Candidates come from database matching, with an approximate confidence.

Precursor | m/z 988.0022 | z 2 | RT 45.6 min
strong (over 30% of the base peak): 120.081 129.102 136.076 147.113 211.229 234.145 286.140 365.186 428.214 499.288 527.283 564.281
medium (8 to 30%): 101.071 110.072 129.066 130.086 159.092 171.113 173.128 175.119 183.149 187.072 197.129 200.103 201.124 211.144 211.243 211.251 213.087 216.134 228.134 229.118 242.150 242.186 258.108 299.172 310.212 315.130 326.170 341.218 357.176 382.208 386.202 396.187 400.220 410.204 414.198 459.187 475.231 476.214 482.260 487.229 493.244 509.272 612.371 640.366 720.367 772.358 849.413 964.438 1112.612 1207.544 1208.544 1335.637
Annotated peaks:
147.11	y(1)
234.15	y(2)
365.19	y(3)
493.24	y(4)
564.28	y(5)
720.37	y(7)
849.41	y(8)
964.44	y(9)
1207.54	y(11)
1335.64	y(12)
171.11	b(2)
242.15	b(3)
299.17	b(4)
428.21	b(5)
527.28	b(6)
640.37	b(7)
129.10	y(1)-18
130.09	y(1)-17
216.13	y(2)-18
475.23	y(4)-18
476.21	y(4)-17
410.20	b(5)-18
509.27	b(6)-18
400.22	a(5)
499.29	a(6)
612.37	a(7)
129.07	GA internal
187.07	GE internal
200.10	AQ internal
201.12	EV-28 internal
228.13	GVA internal
229.12	EV internal
242.19	IK internal
258.11	AGE internal
286.14	GEV internal
315.13	GAGE internal
357.18	AGEV internal
487.23	KGWD internal
101.07	Imm-Q
159.09	Imm-W
1208.54	y(11) iso1
Match: LGAGEVIKGWDEGVAQMSK
Conf.: 0.99
Other candidates: none
Mods: none
Elemental formula: C86H139N23O28S
Calculated monoisotopic mass: 1973.9881 Da
Intensity explained: 71%
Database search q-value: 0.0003
Protein match: peptidylprolyl isomerase (BOX15_Mlig028979g1, A0A267F7U4)
Organism: Macrostomum lignano
Precursor neutral mass: 1973.990 Da
Order not shown by the fragments: L1-G2, G9-W10, G13-V14

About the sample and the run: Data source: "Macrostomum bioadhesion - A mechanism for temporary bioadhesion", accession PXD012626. Derived from Macrostomum lignano. Sample conditions: strain: DV1. The digesting enzyme was trypsin. The peptide ions were fragmented by HCD; the mass spectrometer was Q Exactive.